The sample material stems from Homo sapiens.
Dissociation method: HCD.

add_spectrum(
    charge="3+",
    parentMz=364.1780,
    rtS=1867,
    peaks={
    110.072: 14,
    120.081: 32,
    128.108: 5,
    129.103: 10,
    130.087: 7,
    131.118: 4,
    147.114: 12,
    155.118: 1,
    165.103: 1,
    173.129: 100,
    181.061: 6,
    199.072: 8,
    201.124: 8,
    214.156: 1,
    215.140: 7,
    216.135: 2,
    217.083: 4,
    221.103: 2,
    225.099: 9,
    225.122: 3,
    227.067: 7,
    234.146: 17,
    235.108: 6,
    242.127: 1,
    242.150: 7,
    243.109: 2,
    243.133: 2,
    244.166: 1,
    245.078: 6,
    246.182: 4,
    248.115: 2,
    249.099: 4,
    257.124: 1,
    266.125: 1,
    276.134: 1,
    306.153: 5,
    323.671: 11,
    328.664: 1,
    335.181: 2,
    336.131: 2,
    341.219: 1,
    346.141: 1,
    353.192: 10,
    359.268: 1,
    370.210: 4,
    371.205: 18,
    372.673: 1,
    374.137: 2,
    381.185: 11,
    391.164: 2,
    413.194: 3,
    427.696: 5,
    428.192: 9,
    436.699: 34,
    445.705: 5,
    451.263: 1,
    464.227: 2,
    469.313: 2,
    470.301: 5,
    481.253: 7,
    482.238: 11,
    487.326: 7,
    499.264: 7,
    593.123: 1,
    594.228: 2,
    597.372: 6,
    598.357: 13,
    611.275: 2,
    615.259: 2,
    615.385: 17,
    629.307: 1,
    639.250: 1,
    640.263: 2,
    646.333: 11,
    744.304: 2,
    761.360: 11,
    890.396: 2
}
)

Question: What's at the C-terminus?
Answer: Lysine (K).

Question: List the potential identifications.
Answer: SLEDFQHSK, very high

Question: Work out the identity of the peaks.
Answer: y1 147.114 | y2 234.146 | y3 371.205 | y4 499.264 | y5 646.333 | y5(2+) 323.671 | y6 761.360 | y6(2+) 381.185 | y7 890.396 | y7(2+) 445.705 | b2 201.124 | y1-H2O 129.103 | y1-NH3 130.087 | y2-H2O 216.135 | y3-H2O 353.192 | y4-H2O 481.253 | y4-NH3 482.238 | y5-NH3 629.307 | y6-NH3(2+) 372.673 | y7-H2O(2+) 436.699 | a2 173.129 | LE-CO internal 215.140 | ED-CO internal 217.083 | HS internal 225.099 | LE-H2O internal 225.122 | ED-H2O internal 227.067 | LE internal 243.133 | ED internal 245.078 | QH internal 266.125 | FQ internal 276.134 | DFQ internal 391.164 | FQH internal 413.194 | H immonium 110.072 | F immonium 120.081

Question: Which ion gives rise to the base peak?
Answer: The ion a2 gives the peak at m/z 173.129; it corresponds to the first 2 residues (SL), charge 1+, minus CO.

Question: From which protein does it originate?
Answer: 3-keto-steroid reductase/17-beta-hydroxysteroid dehydrogenase 7 (HSD17B7, P56937), residues 180 to 188.

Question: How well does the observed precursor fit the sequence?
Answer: Calculated m/z 364.1770 implies an error of +2.8 ppm.